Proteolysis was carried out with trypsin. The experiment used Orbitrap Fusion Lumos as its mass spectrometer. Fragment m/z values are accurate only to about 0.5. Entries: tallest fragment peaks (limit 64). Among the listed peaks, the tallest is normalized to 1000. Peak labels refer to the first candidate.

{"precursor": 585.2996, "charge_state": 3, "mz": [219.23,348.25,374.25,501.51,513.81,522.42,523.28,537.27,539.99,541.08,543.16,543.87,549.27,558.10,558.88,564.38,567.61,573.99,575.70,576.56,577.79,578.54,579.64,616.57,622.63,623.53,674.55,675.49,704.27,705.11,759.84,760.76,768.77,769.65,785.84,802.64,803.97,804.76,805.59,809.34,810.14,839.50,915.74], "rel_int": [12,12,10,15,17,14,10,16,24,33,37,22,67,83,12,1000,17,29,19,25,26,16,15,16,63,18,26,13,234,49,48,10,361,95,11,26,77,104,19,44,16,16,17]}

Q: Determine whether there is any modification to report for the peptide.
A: Yes. Modification list: oxidation on M1.

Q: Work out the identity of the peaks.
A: b5-H2O at 564.38, y9-H2O^2 at 577.79, y10^2 at 622.63, y11^2 at 704.27, y12^2 at 768.77, y6 at 802.64, y13^2 at 803.97, b13^2 at 804.76

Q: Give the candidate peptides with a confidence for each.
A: M[Oxidation]AEYAEQLWDLLKK (very strong, 99%)

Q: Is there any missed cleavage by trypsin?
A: The sequence shows 1: after K13.

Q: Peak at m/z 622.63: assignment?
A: The signal at m/z 622.63 is annotated y10^2: the last 10 residues (AEQLWDLLKK), charge 2+.